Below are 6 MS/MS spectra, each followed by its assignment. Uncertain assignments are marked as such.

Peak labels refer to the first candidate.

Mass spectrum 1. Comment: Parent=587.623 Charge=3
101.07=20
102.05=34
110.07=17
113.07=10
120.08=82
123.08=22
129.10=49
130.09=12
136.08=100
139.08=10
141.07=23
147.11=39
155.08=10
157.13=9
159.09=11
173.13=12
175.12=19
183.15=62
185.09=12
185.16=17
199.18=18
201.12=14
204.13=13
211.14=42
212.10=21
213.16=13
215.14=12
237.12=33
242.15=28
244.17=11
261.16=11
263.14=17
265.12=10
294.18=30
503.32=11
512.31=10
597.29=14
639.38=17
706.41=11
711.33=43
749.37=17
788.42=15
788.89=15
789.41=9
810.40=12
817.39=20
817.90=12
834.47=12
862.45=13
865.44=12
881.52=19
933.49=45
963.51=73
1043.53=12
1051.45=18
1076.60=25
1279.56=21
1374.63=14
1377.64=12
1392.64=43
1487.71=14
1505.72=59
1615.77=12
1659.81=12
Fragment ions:
* 147.11 = y1
* 294.18 = y2
* 597.29 = y5
* 711.33 = y6
* 810.40 = y7
* 512.31 = b5
* 788.42 = b7
* 129.10 = y1-H2O
* 130.09 = y1-NH3
* 102.05 = Imm-E
* 120.08 = Imm-F
* 136.08 = Imm-Y
Top candidate: TPSLIFEYVNSTDFK (90%)
Bond coverage: 7 of 14

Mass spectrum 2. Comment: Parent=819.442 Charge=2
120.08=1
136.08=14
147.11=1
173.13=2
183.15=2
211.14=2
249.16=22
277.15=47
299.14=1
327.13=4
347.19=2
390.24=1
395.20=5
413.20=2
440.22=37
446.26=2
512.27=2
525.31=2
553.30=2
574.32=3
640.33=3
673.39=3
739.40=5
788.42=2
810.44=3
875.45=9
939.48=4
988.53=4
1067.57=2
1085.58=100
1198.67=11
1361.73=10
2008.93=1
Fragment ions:
* 147.11 = y1
* 347.19 = y3
* 446.26 = y4
* 574.32 = y5
* 673.39 = y6
* 788.42 = y7
* 875.45 = y8
* 988.53 = y9
* 1085.58 = y10
* 1198.67 = y11
* 1361.73 = y12
* 277.15 = b2
* 440.22 = b3
* 553.30 = b4
* 1067.57 = y10-H2O
* 249.16 = a2
* 525.31 = a4
* 810.44 = p-H2O^2+
* 183.15 = int. LP-CO
* 211.14 = int. LP
* 299.14 = int. YY-CO
* 327.13 = int. YY
* 413.20 = int. PLSD
* 512.27 = int. PLSDV
* 640.33 = int. PLSDVQ
* 136.08 = Imm-Y
Top candidate: IYYLPLSDVQVAEK (75%) / something else (25%)

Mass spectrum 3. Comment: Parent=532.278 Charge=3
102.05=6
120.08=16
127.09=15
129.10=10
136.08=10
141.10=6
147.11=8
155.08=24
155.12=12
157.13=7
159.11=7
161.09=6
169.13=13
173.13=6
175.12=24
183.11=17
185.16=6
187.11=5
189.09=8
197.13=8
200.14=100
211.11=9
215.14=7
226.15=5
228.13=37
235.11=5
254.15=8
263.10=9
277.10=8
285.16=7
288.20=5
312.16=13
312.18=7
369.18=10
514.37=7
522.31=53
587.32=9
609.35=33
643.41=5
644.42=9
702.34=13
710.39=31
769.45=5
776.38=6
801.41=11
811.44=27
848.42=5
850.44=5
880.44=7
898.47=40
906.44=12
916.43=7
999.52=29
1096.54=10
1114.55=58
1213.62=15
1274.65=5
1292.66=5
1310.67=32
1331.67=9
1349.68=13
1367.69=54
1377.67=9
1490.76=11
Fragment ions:
* 175.12 = y1
* 312.18 = y2
* 522.31 = y4
* 609.35 = y5
* 710.39 = y6
* 811.44 = y7
* 898.47 = y8
* 999.52 = y9
* 1114.55 = y10
* 1213.62 = y11
* 1310.67 = y12
* 1367.69 = y13
* 228.13 = b2
* 285.16 = b3
* 1096.54 = y10-H2O
* 1292.66 = y12-H2O
* 1349.68 = y13-H2O
* 211.11 = b2-NH3
* 702.34 = b14-NH3^2+
* 200.14 = a2
* 127.09 = int. GP-CO
* 155.08 = int. GP
* 161.09 = int. TS-CO
* 169.13 = int. PV-CO
* 189.09 = int. TS
* 197.13 = int. PV
* 254.15 = int. GPV
* 312.16 = int. PVD
* 369.18 = int. GPVD
Top candidate: NLGPVDTSTTSPIHR (99%)
Bond coverage: 12 of 14

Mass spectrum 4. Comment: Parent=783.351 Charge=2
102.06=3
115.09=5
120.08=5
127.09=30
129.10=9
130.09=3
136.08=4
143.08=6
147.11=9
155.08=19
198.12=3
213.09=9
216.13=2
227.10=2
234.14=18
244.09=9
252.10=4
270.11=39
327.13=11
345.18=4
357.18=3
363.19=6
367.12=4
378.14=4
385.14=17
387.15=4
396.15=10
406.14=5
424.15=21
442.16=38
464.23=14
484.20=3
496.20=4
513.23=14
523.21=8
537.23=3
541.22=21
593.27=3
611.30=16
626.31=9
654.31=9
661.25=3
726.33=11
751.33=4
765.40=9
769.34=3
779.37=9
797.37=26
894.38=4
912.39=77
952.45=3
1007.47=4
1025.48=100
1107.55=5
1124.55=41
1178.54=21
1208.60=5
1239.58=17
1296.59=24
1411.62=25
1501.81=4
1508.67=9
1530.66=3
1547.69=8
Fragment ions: nothing assigned
Top candidate: unidentified

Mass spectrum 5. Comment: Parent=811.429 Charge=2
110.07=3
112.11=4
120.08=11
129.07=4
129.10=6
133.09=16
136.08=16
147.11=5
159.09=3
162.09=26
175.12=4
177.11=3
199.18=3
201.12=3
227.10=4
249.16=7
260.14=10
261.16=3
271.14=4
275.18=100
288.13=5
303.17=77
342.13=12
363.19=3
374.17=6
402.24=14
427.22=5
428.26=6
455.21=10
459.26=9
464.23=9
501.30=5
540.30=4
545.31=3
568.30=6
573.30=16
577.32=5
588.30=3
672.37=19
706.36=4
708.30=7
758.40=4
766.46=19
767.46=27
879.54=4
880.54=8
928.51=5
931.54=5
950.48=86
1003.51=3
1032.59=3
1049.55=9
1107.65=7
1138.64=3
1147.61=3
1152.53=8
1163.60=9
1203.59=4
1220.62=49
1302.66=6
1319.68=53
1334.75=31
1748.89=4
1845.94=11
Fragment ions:
* 147.11 = y1
* 363.19 = y3
* 464.23 = y4
* 577.32 = y5
* 706.36 = y6
* 427.22 = y7^2+
* 950.48 = y8
* 1049.55 = y9
* 1163.60 = y10
* 1220.62 = y11
* 1319.68 = y12
* 303.17 = b2
* 402.24 = b3
* 459.26 = b4
* 573.30 = b5
* 672.37 = b6
* 129.10 = y1-H2O
* 1203.59 = y11-NH3
* 1302.66 = y12-NH3
* 112.11 = a1
* 275.18 = a2
* 545.31 = a5
* 271.14 = int. VGN
* 374.17 = int. PFE
* 588.30 = int. PFEIT
* 120.08 = Imm-F
* 136.08 = Imm-Y
Top candidate: (+26)-IYVGNVPFEITSEK (85%) / something else (15%)
Bond coverage: 11 of 13

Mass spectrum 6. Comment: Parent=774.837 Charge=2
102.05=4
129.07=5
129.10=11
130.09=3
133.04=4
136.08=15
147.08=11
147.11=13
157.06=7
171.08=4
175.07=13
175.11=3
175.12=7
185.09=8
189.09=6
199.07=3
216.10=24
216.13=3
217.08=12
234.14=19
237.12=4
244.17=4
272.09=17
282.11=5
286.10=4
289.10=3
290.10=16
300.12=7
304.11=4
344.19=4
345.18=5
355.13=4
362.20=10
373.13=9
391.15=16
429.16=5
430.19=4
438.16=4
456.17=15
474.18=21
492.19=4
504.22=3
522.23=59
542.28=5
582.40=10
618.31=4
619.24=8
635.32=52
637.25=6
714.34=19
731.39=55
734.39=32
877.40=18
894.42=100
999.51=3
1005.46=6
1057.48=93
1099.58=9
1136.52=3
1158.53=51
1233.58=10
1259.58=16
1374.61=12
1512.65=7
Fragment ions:
* 147.11 = y1
* 234.14 = y2
* 362.20 = y3
* 522.23 = y4
* 635.32 = y5
* 734.39 = y6
* 894.42 = y7
* 1057.48 = y8
* 1158.53 = y9
* 1259.58 = y10
* 1374.61 = y11
* 175.07 = b2
* 290.10 = b3
* 391.15 = b4
* 492.19 = b5
* 129.10 = y1-H2O
* 130.09 = y1-NH3
* 216.13 = y2-H2O
* 344.19 = y3-H2O
* 345.18 = y3-NH3
* 504.22 = y4-H2O
* 157.06 = b2-H2O
* 272.09 = b3-H2O
* 373.13 = b4-H2O
* 474.18 = b5-H2O
* 637.25 = b6-H2O
* 147.08 = a2
* 189.09 = int. DT-CO
* 199.07 = int. DT-H2O
* 216.10 = int. QS
* 217.08 = int. DT
* 286.10 = int. SDT-H2O
* 289.10 = int. C(cam)Q
* 304.11 = int. SDT
* 133.04 = Imm-C(cam)
* 136.08 = Imm-Y
Top candidate: SSDTTYC(cam)VLC(cam)QSK (75%) / something else (25%)

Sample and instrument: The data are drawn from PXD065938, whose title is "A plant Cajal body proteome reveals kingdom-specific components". Sampled organism(s): Nicotiana benthamiana. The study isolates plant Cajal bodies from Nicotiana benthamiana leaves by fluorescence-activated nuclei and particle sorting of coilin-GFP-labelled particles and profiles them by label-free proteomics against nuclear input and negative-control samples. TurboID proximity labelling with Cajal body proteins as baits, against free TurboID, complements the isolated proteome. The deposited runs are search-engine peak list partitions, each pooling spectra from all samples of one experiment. Cleavage enzyme: trypsin. Note that fragments of known charge are reported as if singly charged.